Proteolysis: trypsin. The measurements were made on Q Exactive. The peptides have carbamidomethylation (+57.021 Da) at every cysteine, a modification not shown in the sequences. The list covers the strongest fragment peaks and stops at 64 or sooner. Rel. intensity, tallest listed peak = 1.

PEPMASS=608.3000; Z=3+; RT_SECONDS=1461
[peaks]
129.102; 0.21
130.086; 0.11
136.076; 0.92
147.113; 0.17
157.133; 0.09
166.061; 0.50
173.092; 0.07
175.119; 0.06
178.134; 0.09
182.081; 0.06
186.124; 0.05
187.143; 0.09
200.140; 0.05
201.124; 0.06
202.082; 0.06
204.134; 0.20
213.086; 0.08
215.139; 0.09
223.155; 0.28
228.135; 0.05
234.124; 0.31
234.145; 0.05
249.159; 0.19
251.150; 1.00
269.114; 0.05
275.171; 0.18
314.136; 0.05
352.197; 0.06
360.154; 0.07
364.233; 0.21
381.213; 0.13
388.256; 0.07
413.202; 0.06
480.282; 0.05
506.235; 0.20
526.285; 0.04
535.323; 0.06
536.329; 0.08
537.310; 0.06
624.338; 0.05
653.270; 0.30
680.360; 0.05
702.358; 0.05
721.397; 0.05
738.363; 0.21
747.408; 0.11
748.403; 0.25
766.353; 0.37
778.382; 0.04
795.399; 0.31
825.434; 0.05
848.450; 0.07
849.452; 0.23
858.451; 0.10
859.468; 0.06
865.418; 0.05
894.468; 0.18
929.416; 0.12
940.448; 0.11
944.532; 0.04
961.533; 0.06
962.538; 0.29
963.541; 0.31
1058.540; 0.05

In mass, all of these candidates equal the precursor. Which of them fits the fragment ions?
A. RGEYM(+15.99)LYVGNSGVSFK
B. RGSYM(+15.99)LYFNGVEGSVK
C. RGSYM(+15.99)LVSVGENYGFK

Option A.

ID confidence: high
Annotation: {"129.102": "y1-H2O", "130.086": "y1-NH3", "136.076": "imm(Y)", "147.113": "y1", "381.213": "y3", "480.282": "y4", "506.235": "b4", "624.338": "y6", "653.270": "b5", "702.358": "b6-CH4SO", "738.363": "a6", "766.353": "b6", "795.399": "y8", "865.418": "b7-CH4SO", "894.468": "y9", "929.416": "b7"}